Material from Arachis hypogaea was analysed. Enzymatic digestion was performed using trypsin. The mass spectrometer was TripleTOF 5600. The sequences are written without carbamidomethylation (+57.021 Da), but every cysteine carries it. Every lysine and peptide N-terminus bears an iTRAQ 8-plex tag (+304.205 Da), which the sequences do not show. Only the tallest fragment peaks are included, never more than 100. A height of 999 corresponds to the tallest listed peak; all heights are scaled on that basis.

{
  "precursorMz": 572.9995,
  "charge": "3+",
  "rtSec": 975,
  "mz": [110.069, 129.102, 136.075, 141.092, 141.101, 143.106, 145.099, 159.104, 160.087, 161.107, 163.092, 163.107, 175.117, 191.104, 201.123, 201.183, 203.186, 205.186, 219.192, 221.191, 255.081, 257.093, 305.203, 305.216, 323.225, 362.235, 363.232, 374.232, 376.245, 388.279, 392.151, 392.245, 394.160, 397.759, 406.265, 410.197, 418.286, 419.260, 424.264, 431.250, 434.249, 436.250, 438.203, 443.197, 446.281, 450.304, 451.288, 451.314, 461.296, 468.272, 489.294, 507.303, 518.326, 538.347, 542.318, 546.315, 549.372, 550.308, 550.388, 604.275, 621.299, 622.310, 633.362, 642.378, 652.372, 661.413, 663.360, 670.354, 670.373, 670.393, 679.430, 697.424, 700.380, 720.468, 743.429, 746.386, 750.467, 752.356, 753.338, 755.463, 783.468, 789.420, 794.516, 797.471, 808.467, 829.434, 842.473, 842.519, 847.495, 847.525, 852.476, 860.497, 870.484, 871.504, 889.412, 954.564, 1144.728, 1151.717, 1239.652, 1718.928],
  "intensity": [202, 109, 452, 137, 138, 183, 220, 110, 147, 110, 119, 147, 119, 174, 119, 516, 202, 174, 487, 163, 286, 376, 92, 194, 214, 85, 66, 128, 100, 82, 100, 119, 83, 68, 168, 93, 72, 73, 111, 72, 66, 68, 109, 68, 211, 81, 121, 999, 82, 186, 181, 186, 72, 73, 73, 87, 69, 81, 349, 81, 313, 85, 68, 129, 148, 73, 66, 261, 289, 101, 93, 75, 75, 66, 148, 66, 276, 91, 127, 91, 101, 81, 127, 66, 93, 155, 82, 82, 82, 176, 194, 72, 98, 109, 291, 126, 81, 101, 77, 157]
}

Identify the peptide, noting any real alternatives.
TTYISPAEVK
Confidence: almost certain, 99%

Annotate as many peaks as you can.
m/z 136.08: imm(Y)
m/z 406.27: b1
m/z 424.26: y5++
m/z 451.31: y1
m/z 489.29: b2-H2O
m/z 507.30: b2
m/z 550.39: y2
m/z 642.38: a3
m/z 652.37: b3-H2O
m/z 661.41: y3-H2O
m/z 670.37: b3
m/z 679.43: y3
m/z 750.47: y4
m/z 755.46: a4
m/z 783.47: b4
m/z 847.53: y5
m/z 852.48: b5-H2O
m/z 870.48: b5

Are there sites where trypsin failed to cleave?
The peptide contains none.

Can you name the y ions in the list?
y1, y2, y3, y4 and y5.

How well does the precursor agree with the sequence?
Since the calculated m/z is 573.0046, the error works out to -8.9 ppm.

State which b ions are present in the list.
b1, b2, b3, b4 and b5.